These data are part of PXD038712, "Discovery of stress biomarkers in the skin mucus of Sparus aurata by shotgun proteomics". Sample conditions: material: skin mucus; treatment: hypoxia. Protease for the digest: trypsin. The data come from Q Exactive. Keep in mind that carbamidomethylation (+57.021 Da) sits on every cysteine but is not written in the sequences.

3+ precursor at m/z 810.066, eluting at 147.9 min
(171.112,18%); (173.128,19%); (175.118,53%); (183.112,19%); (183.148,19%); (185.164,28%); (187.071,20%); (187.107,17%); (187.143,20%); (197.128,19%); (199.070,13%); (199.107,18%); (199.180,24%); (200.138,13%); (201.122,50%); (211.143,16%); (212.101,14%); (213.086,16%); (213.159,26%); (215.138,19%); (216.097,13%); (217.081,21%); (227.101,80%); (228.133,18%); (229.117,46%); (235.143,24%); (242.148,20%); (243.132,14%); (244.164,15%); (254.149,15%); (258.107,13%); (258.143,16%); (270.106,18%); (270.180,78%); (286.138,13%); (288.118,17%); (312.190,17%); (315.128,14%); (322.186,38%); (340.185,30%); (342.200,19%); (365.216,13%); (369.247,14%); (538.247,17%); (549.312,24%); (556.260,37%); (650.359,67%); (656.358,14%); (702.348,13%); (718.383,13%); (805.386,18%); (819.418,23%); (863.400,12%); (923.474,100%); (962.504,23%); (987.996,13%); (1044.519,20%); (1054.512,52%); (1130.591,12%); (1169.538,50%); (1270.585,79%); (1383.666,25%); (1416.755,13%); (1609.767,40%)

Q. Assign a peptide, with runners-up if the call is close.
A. GVLVESAYPEITDMICTNIFR (99%)

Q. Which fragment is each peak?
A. 923.474 -> y7; 227.101 -> int. PE; 1270.585 -> y10; 270.180 -> b3; 650.359 -> y5; 175.118 -> y1; 1054.512 -> y8; 1169.538 -> y9; 201.122 -> int. VE-CO; 229.117 -> int. VE; 1609.767 -> y13; 322.186 -> y2; 556.260 -> int. PEITD; 340.185 -> int. PEI; 185.164 -> int. VL-CO; 213.159 -> int. VL; 1383.666 -> y11; 549.312 -> y4; 819.418 -> b8; 217.081 -> int. ES; 187.143 -> int. IT-CO; 342.200 -> int. LVE; 215.138 -> int. IT; 197.128 -> int. IT-H2O; 270.106 -> int. ESA-H2O; 199.107 -> int. PE-CO; 805.386 -> y13 2+; 228.133 -> int. NI; 288.118 -> int. ESA; 369.247 -> b4; 656.358 -> b7; 243.132 -> int. EI; 216.097 -> int. TN; 200.138 -> int. NI-CO; 199.070 -> int. ES-H2O